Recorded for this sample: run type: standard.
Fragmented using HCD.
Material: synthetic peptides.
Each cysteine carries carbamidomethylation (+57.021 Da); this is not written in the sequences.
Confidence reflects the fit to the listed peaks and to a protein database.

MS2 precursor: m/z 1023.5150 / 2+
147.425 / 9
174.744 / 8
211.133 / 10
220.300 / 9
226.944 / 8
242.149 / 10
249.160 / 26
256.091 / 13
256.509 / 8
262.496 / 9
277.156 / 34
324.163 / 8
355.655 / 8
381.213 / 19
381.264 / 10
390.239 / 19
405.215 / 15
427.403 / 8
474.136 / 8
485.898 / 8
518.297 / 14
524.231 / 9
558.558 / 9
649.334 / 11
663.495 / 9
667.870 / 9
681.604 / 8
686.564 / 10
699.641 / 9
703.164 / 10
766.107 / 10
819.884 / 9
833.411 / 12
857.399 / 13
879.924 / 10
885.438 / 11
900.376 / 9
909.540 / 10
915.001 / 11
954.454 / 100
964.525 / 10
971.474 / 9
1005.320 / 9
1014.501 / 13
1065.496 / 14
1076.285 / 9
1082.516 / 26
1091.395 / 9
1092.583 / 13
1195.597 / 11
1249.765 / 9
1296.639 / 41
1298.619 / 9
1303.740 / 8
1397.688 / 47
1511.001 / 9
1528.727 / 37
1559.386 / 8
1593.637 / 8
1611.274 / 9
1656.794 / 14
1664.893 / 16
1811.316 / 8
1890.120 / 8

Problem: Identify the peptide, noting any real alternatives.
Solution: IYLQMTTLQPHLSLDSAD, confident, 99%

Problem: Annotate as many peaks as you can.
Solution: y8 857.399 | y9 954.454 | y10 1082.516 | y11 1195.597 | y12 1296.639 | y13 1397.688 | y14 1528.727 | y15 1656.794 | y16++ 885.438 | b2 277.156 | b3 390.239 | b4 518.297 | b5 649.334 | b8 964.525 | b9 1092.583 | y10-NH3 1065.496 | y15-H2O++ 819.884 | b7-H2O 833.411 | a2 249.160 | prec-H2O++ 1014.501 | int. LQ 242.149 | int. YLQ 405.215

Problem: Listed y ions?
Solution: y8, y9, y10, y11, y12, y13, y14, y15 and y16.